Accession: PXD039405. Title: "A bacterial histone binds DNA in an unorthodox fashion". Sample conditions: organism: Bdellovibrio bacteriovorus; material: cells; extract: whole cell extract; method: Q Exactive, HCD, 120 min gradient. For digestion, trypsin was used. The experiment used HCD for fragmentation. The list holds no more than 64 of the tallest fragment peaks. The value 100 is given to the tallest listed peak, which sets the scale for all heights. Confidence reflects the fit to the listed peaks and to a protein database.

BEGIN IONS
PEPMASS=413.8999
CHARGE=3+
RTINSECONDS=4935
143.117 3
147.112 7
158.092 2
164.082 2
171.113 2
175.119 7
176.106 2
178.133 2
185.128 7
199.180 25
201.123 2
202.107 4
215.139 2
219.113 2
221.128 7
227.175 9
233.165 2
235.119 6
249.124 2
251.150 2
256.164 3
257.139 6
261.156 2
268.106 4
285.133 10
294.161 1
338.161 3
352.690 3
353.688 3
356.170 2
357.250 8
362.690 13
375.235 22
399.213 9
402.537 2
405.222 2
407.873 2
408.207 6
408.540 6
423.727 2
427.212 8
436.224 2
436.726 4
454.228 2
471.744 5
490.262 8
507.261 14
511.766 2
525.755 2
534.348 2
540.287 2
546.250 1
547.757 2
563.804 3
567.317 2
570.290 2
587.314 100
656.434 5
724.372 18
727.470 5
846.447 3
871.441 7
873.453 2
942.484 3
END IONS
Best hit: ILAAFHPDLSR
ID confidence: 99%
Mods: none
Intensity explained: 70%
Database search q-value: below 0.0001
Protein: NADH:ubiquinone reductase (non-electrogenic) (B9G79_16655, A0A1Z3NC79)
Residues: 205-215
Taxon: Bdellovibrio bacteriovorus
Labelled peaks:
y5: 587.314
a2: 199.180
y3: 375.235
y6: 724.372
y9²⁺: 507.261
y6²⁺: 362.690
int(FH): 285.133
b2: 227.175
y4: 490.262
int(LA): 185.128
y7: 871.441
y1: 175.119
int(FH-CO): 257.139
int(HP): 235.119
y8²⁺: 471.744
y10²⁺: 563.804
int(LAA): 256.164
y8: 942.484
y6-H2O²⁺: 353.688
y5-NH3: 570.290
int(AFH): 356.170
y7²⁺: 436.224
int(AF): 219.113
int(LS): 201.123
y1-NH3: 158.092
y5²⁺: 294.161